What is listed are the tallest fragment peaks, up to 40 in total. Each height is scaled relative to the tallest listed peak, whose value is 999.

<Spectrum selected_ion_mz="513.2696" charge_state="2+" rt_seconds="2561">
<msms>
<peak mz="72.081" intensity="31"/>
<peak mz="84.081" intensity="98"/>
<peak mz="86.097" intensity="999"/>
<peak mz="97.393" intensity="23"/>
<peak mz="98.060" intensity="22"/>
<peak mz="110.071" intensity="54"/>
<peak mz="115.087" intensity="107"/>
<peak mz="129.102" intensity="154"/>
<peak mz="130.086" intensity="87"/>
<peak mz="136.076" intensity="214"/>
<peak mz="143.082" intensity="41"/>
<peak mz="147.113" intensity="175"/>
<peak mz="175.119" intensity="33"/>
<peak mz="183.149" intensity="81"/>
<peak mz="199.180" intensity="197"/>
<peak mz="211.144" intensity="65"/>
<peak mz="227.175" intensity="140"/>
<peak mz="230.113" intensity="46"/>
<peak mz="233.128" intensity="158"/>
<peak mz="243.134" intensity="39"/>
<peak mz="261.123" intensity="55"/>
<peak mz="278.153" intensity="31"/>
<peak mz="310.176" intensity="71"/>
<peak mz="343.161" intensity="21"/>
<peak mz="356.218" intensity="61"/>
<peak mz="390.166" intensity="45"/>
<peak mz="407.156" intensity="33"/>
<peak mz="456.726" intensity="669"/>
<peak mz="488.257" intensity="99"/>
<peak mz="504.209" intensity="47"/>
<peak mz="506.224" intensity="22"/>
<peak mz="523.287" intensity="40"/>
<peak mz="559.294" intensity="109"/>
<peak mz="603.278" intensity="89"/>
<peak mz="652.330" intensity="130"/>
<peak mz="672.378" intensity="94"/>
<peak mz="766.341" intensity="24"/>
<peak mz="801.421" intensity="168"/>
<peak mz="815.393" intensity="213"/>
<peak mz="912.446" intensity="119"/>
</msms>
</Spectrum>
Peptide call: IPYENVYK (0.99)
Modified residues: none; Theoretical neutral mass: 1024.5229 Da; Precursor error: +1.7 ppm; Share of listed intensity explained: 74%; Bonds covered: 6 of 7; Species: Porites lobata; Neutral mass: 1024.525 Da; Stretches of unproven order: N5-V6
Labelled peaks:
m/z 147.113: y1
m/z 310.176: y2
m/z 523.287: y4
m/z 652.330: y5
m/z 815.393: y6
m/z 912.446: y7
m/z 456.726: y7^2
m/z 211.144: b2
m/z 129.102: y1-18
m/z 130.086: y1-17
m/z 183.149: a2
m/z 233.128: PY-28 internal
m/z 261.123: PY internal
m/z 343.161: ENV internal
m/z 390.166: PYE internal
m/z 407.156: YEN internal
m/z 504.209: PYEN internal
m/z 506.224: YENV internal
m/z 603.278: PYENV internal
m/z 766.341: PYENVY internal
m/z 72.081: Imm-V
m/z 84.081: Imm-K-17
m/z 86.097: Imm-L/I
m/z 136.076: Imm-Y

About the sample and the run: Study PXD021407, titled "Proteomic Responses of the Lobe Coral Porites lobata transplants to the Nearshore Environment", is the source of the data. Taxon: Porites lobata. Recorded for this sample: material: coral fragment; extract: host S9 post-mitochondrial protein fraction, tryptic digest. The sample was digested using trypsin. Measured on Q Exactive (HCD).